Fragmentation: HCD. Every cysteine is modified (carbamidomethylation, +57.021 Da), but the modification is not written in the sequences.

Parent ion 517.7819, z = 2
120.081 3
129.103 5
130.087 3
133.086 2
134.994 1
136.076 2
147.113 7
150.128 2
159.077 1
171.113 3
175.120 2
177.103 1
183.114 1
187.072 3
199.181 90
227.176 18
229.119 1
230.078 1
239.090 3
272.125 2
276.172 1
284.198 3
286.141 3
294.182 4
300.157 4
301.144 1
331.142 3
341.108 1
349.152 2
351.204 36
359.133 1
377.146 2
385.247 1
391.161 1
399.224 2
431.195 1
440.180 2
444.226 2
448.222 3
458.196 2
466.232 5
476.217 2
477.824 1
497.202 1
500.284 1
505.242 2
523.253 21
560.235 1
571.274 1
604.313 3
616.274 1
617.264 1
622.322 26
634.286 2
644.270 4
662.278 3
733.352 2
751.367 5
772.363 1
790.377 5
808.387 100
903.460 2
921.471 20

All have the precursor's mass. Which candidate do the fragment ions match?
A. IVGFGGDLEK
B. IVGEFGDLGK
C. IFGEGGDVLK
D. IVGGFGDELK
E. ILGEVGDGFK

Answer E: ILGEVGDGFK.

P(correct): 99%
Fragment annotation:
y1 147.11
y2 294.18
y3 351.20
y4 466.23
y5 523.25
y6 622.32
y7 751.37
y8 808.39
y9 921.47
b2 227.18
b3 284.20
y1-H2O 129.10
y1-NH3 130.09
y2-H2O 276.17
y4-H2O 448.22
y5-H2O 505.24
y6-H2O 604.31
y7-H2O 733.35
y8-H2O 790.38
y9-H2O 903.46
a2 199.18
internal-GE-CO 159.08
internal-LG 171.11
internal-GE 187.07
internal-EV 229.12
internal-GDG 230.08
internal-VGD 272.13
internal-GEV 286.14
internal-LGE 300.16
internal-GDGF 377.15
internal-LGEV 399.22
F immonium 120.08